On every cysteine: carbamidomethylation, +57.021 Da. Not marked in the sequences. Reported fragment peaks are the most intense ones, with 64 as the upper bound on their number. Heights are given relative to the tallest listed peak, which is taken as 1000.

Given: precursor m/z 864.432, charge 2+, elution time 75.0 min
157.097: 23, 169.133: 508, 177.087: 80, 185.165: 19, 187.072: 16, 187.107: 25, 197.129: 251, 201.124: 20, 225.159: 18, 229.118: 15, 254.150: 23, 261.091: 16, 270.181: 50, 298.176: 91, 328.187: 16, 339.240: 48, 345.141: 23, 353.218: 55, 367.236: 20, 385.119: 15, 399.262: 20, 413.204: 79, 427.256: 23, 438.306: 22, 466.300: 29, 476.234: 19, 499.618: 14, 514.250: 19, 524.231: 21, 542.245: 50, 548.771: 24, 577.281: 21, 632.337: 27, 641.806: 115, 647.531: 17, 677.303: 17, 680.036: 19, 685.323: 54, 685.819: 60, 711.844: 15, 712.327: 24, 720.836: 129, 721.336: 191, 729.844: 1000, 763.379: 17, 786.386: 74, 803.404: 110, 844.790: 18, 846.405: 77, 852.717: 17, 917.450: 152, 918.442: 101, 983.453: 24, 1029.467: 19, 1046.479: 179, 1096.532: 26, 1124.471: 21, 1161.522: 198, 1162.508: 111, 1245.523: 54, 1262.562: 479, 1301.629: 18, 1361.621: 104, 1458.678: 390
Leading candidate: VGIPVTDENGNRLGESA (confident)
Formula: C71H118N22O28
Calculated mass: 1726.8486 Da
Matched intensity: 81%
Bond coverage: 11 of 16
From protein: Sideroflexin-1 (SFXN1, Q9H9B4)
Taxon: Homo sapiens
Precursor neutral mass: 1726.849 Da
Order not fixed by the main ion series: V1-G2, G10-N11, L13-E15, S16-A17
Assigned peaks: b2 at 157.097, internal PV-CO at 169.133, y2 at 177.087, internal GE at 187.072, internal PV at 197.129, internal VT at 201.124, b3 at 270.181, internal PVT at 298.176, a4 at 339.240, y4-H2O at 345.141, b4 at 367.236, internal PVTD at 413.204, a5 at 438.306, b5 at 466.300, y5 at 476.234, internal PVTDE at 542.245, y6 at 632.337, y14-H2O++ at 720.836, y14-NH3++ at 721.336, y14++ at 729.844, y15++ at 786.386, y8 at 803.404, y9 at 917.450, y10-NH3 at 1029.467, y10 at 1046.479, b11 at 1096.532, y11 at 1161.522, y12-NH3 at 1245.523, y12 at 1262.562, y13 at 1361.621, y14 at 1458.678

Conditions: The sample was taken from Homo sapiens. Conditions of this sample: method: Q Exactive, LC-MS/MS. The data were collected using HCD fragmentation.